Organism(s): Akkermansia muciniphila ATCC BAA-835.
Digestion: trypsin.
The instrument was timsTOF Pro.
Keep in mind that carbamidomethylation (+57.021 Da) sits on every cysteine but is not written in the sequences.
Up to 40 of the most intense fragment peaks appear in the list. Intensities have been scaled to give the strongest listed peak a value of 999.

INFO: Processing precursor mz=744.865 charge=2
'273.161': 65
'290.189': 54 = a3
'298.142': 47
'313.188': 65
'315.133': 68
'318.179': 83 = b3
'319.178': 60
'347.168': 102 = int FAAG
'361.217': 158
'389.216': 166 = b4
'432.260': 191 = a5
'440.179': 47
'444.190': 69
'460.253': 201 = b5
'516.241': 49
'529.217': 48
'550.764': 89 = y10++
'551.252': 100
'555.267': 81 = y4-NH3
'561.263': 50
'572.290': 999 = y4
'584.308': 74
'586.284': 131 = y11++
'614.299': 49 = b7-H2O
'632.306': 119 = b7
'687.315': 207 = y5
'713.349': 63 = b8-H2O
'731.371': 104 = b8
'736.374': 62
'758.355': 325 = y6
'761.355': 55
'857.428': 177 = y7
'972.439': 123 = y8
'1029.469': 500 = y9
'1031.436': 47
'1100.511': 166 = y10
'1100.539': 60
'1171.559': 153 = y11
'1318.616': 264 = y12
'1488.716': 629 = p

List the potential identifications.
GLFAAGDVADPHYR (0.99)

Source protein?
Thioredoxin reductase (Amuc_1269, B2URK9), residues 273 to 286.